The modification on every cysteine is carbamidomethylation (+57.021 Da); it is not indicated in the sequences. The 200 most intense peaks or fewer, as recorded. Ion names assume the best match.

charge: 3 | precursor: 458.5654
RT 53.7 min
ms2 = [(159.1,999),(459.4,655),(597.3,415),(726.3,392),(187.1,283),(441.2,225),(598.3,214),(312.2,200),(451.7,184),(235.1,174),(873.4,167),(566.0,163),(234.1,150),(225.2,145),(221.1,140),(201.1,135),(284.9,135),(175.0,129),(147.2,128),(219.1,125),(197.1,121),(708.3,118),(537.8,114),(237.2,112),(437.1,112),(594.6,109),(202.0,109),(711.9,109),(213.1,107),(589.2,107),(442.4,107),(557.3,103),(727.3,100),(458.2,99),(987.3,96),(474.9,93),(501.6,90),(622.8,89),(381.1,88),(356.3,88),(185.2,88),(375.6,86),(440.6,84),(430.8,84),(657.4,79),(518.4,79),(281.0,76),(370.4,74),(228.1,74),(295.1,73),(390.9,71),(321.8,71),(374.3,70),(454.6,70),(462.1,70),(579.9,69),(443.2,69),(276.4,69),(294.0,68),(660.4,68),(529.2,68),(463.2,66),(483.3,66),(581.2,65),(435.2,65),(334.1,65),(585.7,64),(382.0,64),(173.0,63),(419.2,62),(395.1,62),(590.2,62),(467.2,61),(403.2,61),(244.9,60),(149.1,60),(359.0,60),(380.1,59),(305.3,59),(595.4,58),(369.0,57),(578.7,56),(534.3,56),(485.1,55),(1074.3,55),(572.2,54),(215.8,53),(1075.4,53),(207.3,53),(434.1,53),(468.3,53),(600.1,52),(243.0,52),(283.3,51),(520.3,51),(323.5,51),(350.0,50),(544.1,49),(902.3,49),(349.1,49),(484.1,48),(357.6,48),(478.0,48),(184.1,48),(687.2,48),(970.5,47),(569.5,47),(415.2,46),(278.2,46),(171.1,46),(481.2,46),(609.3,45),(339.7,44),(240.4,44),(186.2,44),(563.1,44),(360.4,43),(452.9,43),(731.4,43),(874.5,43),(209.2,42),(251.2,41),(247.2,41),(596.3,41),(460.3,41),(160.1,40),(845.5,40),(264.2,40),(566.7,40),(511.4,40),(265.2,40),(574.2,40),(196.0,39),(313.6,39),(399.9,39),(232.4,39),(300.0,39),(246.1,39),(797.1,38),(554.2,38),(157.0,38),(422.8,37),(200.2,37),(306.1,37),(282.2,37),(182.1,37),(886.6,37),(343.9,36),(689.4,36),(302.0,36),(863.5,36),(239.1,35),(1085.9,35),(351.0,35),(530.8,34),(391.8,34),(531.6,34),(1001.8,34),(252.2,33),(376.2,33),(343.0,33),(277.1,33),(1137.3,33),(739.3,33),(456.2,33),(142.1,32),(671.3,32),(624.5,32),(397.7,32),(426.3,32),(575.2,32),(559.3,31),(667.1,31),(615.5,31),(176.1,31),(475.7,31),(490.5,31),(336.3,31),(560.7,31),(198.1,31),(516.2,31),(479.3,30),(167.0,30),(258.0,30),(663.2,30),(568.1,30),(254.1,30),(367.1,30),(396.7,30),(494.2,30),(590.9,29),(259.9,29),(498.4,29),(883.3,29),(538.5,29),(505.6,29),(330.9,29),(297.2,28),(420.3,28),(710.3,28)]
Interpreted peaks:
175.0 y1
312.2 y2
441.2 y3
221.1 y3++
597.3 y5
726.3 y6
873.4 y7
437.1 y7++
987.3 y8
537.8 y9++
594.6 y10++
187.1 b2
708.3 y6-H2O
159.1 a2
598.3 y5 M+1
727.3 y6 M+1
874.5 y7 M+1
Likeliest peptide: SVLSNFEGVEHR
Confidence: 99%
Mods: none; Theoretical neutral mass: 1372.6735 Da; Cleavages seen: 9 of 11; Organism: Filifactor alocis

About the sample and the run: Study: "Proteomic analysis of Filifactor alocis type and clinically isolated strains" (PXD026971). The sample was sourced from Filifactor alocis. Recorded for this sample: material: cells; medium: fastidious anaerobe agar; time: 3 days; extract: tryptic digest (PreOmics iST). The peptides come from proteins digested with trypsin. Acquisition details: instrument Orbitrap Fusion, fragmentation HCD. MS2 resolution: low (0.5 m/z tolerance).